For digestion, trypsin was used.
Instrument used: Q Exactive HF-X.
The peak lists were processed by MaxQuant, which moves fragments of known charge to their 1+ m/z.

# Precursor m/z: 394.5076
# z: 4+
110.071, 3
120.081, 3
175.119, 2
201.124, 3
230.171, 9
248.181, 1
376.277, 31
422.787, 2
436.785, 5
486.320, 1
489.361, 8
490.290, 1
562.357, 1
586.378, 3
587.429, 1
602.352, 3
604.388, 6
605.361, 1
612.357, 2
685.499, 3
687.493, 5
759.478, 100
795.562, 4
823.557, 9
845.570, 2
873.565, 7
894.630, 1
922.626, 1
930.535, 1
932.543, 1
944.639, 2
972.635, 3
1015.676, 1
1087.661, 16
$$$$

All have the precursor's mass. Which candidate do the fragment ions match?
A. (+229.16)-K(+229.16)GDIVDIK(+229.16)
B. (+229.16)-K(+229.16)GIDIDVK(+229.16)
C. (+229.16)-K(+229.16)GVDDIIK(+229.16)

Candidate A, (+229.16)-K(+229.16)GDIVDIK(+229.16). Number of matched b and y ions: 7 for A, 3 for B and 3 for C.

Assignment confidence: 0.99
Ions assigned: 230.171 [tag ion], 376.277 [y1], 436.785 [b4++], 486.320 [b5++], 489.361 [y2], 586.378 [y3-H2O], 587.429 [b1], 604.388 [y3], 759.478 [b3]